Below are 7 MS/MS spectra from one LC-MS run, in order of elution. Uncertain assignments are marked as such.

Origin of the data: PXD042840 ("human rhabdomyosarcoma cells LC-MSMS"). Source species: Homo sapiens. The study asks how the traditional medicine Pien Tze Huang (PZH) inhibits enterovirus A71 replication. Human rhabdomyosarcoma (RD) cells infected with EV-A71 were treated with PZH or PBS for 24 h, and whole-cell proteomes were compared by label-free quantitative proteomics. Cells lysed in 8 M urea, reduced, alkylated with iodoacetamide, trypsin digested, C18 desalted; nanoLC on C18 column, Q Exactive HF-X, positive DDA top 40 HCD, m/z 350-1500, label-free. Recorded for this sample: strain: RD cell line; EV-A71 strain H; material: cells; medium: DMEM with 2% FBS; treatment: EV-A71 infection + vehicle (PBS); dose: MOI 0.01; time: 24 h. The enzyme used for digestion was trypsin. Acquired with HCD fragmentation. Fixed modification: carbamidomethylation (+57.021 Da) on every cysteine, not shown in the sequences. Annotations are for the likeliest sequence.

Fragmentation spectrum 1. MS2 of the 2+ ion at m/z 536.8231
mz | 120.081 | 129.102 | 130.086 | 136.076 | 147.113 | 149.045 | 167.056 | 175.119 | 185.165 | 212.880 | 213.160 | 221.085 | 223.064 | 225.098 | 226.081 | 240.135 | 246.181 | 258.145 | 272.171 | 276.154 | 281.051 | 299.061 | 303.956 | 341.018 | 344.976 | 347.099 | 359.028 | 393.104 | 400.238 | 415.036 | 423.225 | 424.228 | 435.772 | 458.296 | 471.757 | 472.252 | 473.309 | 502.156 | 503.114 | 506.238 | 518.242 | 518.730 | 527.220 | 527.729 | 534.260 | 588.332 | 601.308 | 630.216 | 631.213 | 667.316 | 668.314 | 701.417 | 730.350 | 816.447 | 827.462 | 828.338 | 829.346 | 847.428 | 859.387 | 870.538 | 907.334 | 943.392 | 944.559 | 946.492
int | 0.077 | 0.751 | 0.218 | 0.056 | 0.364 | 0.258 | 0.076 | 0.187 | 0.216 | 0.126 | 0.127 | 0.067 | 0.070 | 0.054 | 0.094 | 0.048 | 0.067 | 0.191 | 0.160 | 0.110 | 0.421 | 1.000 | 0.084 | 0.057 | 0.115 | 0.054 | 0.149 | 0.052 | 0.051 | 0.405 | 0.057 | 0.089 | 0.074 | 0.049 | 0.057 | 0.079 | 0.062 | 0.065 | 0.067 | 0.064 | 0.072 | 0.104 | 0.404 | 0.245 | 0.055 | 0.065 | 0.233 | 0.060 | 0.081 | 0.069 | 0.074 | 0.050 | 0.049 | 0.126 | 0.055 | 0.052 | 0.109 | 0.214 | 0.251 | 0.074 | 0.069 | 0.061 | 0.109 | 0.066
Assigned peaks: y1-H2O at 129.102, y1-NH3 at 130.086, y1 at 147.113, y2 at 246.181, y4 at 473.309, y5 at 588.332, y6 at 701.417, y7 at 816.447, b7 at 827.462
First choice: KKDIN(+0.98)NIVK (80%)
Neutral mass: 1071.632 Da

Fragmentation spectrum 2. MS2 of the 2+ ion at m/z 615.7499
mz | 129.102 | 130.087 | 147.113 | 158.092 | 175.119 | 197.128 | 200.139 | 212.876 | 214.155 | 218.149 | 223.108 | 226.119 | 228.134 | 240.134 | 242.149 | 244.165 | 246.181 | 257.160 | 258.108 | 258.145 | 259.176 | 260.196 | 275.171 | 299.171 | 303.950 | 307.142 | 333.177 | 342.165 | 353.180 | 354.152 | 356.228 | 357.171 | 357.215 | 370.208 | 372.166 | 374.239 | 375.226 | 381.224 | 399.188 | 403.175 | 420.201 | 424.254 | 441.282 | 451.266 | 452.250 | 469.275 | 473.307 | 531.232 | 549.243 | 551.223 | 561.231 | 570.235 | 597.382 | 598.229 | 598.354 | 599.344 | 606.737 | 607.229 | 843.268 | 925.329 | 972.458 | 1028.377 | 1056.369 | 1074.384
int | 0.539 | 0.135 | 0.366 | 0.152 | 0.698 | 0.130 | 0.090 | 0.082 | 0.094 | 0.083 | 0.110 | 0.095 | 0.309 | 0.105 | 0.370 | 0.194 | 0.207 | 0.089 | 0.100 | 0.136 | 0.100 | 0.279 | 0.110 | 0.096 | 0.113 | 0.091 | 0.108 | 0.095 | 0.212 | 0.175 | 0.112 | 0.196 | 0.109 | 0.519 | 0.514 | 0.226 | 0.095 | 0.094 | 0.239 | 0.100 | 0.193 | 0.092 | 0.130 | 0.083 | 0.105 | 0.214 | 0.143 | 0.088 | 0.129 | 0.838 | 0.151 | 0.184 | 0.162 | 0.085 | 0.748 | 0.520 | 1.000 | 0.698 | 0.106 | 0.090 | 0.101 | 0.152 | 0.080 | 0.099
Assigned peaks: y1-NH3 at 158.092, y1 at 175.119, int. GAL at 242.149, b3 at 258.108, b4-H2O at 353.180, y3-NH3 at 403.175, y3 at 420.201, y4-H2O at 531.232, y4 at 549.243, y9 2+ at 551.223, p-H2O 2+ at 606.737, p-NH3 2+ at 607.229, y6-NH3 at 843.268, b8 at 925.329, a9 at 1028.377, b9 at 1056.369
First choice: EGALCEENMR + a sodium ion in place of a proton (+21.982 Da) (site open) (90%)
Protein match: Elongation factor 2 (EEF2, P13639)
Neutral mass: 1229.485 Da

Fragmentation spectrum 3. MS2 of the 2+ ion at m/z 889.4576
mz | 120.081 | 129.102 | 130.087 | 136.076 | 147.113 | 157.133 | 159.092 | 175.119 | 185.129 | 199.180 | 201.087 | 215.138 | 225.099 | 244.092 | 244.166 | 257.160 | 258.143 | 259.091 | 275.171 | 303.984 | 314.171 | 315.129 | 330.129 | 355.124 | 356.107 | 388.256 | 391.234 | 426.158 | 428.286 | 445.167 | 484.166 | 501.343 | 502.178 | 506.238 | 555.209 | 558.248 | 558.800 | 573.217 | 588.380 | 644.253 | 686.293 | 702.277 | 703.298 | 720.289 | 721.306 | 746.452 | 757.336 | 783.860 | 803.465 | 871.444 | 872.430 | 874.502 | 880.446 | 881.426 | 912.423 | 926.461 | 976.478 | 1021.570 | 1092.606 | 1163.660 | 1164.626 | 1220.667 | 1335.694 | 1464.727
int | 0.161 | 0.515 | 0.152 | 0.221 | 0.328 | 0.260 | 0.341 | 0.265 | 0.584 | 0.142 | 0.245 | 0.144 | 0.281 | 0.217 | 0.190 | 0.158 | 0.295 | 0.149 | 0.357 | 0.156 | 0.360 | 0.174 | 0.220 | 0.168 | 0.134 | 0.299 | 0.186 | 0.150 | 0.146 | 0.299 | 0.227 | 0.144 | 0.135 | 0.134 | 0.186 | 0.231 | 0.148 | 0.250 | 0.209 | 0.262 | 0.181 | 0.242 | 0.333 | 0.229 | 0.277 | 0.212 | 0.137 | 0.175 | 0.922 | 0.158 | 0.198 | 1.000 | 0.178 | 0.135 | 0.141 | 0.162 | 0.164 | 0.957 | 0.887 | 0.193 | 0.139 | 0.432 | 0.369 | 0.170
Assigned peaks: F immonium at 120.081, y1-H2O at 129.102, y1-NH3 at 130.087, y1 at 147.113, a2 at 157.133, b2 at 185.129, int. AE at 201.087, int. N(+0.98)GA at 244.092, y2-H2O at 257.160, y2-NH3 at 258.143, int. EE at 259.091, y2 at 275.171, b3 at 314.171, int. N(+0.98)GAA at 315.129, int. AEE at 330.129, y3 at 388.256, y4 at 501.343, b5 at 558.248, y5 at 588.380, b7 at 686.293, y7 at 746.452, b8 at 757.336, y8 at 803.465, y9 at 874.502, p-H2O 2+ at 880.446, y10 at 1021.570, y11 at 1092.606, y12 at 1163.660, y13 at 1220.667, y14 at 1335.694, y15 at 1464.727
First choice: IAEEN(+0.98)GAAFAGGTSLIQK (99%)
Molecular formula: C77H124N20O28
Protein match: Large ribosomal subunit protein uL1m (MRPL1, Q9BYD6)
Neutral mass: 1776.901 Da

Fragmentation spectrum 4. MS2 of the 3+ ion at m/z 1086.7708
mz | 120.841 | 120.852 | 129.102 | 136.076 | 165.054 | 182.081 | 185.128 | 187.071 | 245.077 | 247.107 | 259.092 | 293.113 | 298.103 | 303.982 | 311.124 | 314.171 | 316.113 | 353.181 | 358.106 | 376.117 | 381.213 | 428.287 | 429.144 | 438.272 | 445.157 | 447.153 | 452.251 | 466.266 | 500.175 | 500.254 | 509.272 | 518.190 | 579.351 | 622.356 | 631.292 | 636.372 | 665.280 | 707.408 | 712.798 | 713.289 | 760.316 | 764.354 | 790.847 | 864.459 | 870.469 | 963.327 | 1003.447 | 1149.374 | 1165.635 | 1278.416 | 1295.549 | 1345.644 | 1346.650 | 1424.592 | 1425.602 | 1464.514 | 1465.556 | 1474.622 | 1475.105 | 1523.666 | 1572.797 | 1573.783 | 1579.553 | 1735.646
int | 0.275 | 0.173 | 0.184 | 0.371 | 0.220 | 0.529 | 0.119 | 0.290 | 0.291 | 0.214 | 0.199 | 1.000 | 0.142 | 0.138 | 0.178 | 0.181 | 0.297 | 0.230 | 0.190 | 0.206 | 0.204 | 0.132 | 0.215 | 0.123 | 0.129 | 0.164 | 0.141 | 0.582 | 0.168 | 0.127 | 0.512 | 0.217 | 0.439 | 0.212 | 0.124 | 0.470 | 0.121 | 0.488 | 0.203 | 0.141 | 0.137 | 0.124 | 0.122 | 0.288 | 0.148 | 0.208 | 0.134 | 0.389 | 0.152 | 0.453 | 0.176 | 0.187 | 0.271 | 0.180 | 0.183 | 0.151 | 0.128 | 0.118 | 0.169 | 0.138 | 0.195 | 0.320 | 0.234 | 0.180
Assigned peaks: Y immonium at 136.076, y1 at 182.081, b2 at 245.077, y2-H2O at 293.113, int. GEE-H2O at 298.103, y2 at 311.124, int. ALE at 314.171, int. GEE at 316.113, b3-H2O at 358.106, b3 at 376.117, b4-H2O at 429.144, int. GEEE at 445.157, b4 at 447.153, b5-H2O at 500.175, b5 at 518.190, b12 2+ at 712.798, b7 at 760.316, b14 2+ at 790.847, b9 at 1003.447, y10 at 1149.374, y11 at 1278.416, b11 at 1295.549, b12 at 1424.592, b12 13C at 1425.602, y13 at 1464.514, b13 at 1523.666, y14 at 1579.553, y16 at 1735.646
First choice: EDMAALEKDYEEVGVDSVEGEGEEEGEEY with a sodium ion in place of a proton (+21.982 Da) (unlocalised) (90%)
Neutral mass: 3257.291 Da

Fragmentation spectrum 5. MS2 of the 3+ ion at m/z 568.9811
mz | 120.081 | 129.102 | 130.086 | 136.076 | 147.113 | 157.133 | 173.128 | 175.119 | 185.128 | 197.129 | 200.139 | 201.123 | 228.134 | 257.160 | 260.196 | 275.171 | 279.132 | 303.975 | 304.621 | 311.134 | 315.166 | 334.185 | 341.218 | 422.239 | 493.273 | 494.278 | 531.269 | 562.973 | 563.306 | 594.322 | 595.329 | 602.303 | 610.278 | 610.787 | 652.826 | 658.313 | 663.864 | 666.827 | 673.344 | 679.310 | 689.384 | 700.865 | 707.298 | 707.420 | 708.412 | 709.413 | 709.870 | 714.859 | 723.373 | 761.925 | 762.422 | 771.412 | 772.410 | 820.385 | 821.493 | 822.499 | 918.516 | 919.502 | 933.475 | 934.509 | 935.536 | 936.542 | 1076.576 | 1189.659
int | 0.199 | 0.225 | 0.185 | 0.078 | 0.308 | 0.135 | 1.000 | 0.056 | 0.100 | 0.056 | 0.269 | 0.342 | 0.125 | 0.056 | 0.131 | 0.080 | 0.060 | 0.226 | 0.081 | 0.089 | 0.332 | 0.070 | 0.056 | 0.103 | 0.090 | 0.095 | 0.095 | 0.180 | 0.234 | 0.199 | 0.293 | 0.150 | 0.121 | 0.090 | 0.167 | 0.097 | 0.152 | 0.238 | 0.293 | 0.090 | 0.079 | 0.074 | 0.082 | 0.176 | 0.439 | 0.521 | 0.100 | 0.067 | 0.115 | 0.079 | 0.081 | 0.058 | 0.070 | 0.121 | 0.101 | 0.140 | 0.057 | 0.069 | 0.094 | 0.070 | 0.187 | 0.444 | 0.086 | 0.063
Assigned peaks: y1-H2O at 129.102, y1-NH3 at 130.086, y1 at 147.113, y2 at 260.196, b3-NH3 at 311.134, p-H2O 3+ at 562.973, p-NH3 3+ at 563.306, a6 at 679.310, y13 2+ at 689.384, b6 at 707.298
First choice: QAQIEVVPSASALIIK + a calcium ion in place of two protons (+37.947 Da) (site open) (40%) / DPRAVLASRM(+15.99)VAFAGK (25%)
Another sequence also explains some of the peaks.
Neutral mass: 1703.921 Da

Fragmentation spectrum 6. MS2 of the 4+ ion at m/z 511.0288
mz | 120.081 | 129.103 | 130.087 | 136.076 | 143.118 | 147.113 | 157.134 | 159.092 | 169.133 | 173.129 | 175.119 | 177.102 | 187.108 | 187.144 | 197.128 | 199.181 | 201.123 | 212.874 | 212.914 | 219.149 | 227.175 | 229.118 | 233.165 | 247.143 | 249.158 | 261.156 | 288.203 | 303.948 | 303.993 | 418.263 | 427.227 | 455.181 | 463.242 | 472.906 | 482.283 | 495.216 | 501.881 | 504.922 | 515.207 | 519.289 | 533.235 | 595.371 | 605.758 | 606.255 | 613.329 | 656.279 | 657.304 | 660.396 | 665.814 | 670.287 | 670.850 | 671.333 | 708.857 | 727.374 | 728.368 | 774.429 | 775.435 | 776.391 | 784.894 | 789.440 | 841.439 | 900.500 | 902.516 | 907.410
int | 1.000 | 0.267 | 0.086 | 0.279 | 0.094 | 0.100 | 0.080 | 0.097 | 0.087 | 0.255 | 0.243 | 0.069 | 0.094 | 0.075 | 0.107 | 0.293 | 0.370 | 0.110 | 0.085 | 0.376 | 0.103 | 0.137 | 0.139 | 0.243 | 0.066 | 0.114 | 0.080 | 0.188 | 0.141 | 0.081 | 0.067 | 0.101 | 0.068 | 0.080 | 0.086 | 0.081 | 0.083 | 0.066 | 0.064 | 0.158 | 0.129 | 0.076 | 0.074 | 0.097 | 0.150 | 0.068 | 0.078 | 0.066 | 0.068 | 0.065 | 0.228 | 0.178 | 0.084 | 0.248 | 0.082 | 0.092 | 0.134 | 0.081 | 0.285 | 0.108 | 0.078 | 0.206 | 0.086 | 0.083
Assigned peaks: F immonium at 120.081, y1 at 175.119, a2 at 219.149, b2 at 247.143, y2 at 288.203, y4 at 482.283, y9 2+ at 519.289, y5 at 595.371, y11 2+ at 613.329, y12 2+ at 670.850, y13 2+ at 727.374, y14-NH3 2+ at 776.391, y14 2+ at 784.894, y15 2+ at 841.439, y8 at 900.500
First choice: VFLIDLN(+0.98)STHGTFLGHIR (98%)
Molecular formula: C94H145N25O26
Protein match: Nuclear inhibitor of protein phosphatase 1 (PPP1R8, Q12972)
Neutral mass: 2040.086 Da

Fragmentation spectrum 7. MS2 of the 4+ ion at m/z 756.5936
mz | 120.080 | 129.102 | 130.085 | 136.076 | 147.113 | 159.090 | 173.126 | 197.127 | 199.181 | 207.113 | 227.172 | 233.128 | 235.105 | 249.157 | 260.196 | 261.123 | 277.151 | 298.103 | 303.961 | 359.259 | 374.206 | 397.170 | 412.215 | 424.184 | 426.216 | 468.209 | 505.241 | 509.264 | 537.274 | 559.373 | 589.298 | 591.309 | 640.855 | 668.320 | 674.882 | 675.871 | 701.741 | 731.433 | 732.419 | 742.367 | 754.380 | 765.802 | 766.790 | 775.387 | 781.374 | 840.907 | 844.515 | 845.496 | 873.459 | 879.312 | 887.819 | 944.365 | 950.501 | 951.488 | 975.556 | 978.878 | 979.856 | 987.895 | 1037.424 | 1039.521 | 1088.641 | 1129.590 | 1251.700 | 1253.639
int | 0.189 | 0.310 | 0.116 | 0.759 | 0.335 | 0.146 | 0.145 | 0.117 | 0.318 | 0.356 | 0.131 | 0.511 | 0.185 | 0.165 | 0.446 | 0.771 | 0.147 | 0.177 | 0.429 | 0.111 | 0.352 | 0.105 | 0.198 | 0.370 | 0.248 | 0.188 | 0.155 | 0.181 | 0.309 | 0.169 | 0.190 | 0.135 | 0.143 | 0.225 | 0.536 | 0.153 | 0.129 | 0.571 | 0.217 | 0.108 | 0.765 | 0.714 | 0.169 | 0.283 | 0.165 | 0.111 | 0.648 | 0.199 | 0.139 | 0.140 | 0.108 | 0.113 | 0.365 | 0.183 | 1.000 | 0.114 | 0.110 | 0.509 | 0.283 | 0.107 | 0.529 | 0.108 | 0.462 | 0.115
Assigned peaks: F immonium at 120.080, y1-H2O at 129.102, y1-NH3 at 130.085, Y immonium at 136.076, y1 at 147.113, W immonium at 159.090, a2 at 207.113, b2 at 235.105, b7 2+ at 426.216, y5 at 589.298, b5 at 591.309, b6 at 754.380, y12 2+ at 765.802, y6 at 775.387, y14-NH3 2+ at 879.312, y14 2+ at 887.819, y15 2+ at 944.365, b8 at 950.501, y16-H2O 2+ at 978.878, y16 2+ at 987.895, y17 2+ at 1037.424
First choice: SFIKDYPVVSIEDPFDQDDWGAWQK, carrying a calcium ion in place of two protons (+37.947 Da) at an undetermined site (90%)
Protein match: Alpha-enolase (ENO1, P06733)
Neutral mass: 3022.345 Da